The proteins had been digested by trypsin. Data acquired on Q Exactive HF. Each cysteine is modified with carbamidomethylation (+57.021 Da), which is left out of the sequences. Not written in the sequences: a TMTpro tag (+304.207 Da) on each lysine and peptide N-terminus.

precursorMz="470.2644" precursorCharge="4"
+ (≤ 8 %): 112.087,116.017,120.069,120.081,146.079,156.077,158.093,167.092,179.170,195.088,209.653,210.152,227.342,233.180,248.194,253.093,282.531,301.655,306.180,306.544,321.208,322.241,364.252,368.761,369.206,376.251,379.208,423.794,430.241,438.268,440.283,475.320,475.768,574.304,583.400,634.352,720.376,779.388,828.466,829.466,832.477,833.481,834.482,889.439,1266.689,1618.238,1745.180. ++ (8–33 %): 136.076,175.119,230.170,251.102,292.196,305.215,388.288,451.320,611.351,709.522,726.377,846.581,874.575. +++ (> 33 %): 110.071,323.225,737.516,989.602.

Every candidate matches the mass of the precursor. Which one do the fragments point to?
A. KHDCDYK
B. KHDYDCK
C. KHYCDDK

B, peptide KHDYDCK.

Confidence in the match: 99%
Ion assignments: 451.320 -> y1 | 611.351 -> y2 | 306.180 -> y2++ | 726.377 -> y3 | 889.439 -> y4 | 737.516 -> b1 | 874.575 -> b2 | 292.196 -> b2+++ | 989.602 -> b3 | 634.352 -> b5++ | 709.522 -> a1 | 846.581 -> a2 | 253.093 -> int(HD) | 110.071 -> immonium H | 136.076 -> immonium Y | 305.215 -> tag ion